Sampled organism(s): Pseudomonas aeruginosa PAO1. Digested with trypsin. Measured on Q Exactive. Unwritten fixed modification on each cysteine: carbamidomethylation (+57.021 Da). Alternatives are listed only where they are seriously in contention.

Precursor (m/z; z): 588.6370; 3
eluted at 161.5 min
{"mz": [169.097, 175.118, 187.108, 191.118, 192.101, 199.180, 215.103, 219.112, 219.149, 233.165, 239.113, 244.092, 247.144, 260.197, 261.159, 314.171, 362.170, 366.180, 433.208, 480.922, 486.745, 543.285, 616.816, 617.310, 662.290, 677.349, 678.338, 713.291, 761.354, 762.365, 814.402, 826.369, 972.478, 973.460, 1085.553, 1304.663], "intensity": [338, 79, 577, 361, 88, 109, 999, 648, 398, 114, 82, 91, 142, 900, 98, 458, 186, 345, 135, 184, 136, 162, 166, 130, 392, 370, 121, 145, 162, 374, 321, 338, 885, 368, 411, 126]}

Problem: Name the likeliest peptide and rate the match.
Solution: VDVFAFIGTHSGASDLK
How sure: confident, 99%

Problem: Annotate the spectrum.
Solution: a2 187.108, internal FA-CO 191.118, b2 215.103, internal FA 219.112, internal VF-CO 219.149, internal FI-CO 233.165, internal TH 239.113, internal VF 247.144, y2 260.197, internal FI 261.159, b3 314.171, internal DVF 362.170, internal FAF 366.180, internal DVFA 433.208, y10²⁺ 486.745, y11²⁺ 543.285, y12²⁺ 616.816, y7 677.349, y8 814.402, y10 972.478, y11 1085.553

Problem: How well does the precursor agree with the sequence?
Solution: That is an error of +0.1 ppm, since the calculated m/z is 588.6369.